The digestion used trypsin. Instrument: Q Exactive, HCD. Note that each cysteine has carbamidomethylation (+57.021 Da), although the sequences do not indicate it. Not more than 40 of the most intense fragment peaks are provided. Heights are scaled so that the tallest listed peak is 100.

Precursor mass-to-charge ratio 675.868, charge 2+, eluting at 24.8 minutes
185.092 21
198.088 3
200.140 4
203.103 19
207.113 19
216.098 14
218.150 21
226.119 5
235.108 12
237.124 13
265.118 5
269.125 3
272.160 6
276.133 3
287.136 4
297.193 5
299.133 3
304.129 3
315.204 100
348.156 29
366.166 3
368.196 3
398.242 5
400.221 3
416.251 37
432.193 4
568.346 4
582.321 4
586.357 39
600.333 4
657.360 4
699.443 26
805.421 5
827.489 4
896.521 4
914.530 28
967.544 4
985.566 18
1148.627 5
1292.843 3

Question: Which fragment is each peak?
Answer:
185.092: b2-H2O
198.088: internal-SQ-H2O
200.140: y2-H2O
203.103: b2
207.113: internal-YA-CO
216.098: internal-SQ
218.150: y2
235.108: internal-YA
237.124: internal-TY-CO
265.118: internal-TY
269.125: internal-ASQ-H2O
272.160: internal-GLT
287.136: internal-ASQ
297.193: y3-H2O
315.204: y3
348.156: b3-H2O
366.166: b3
398.242: y4-H2O
400.221: internal-ASQI
416.251: y4
568.346: y6-H2O
586.357: y6
699.443: y7
896.521: y9-H2O
914.530: y9
985.566: y10
1148.627: y11

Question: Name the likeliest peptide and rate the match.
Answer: TTYASQIGLTPAK, 0.99

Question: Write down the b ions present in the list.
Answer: b2 and b3.

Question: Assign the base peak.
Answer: The signal at m/z 315.204 corresponds to y3, namely the last 3 residues (PAK), charge 1+.

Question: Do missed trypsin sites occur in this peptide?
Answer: None.

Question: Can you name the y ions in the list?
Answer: y2, y3, y4, y6, y7, y9, y10 and y11.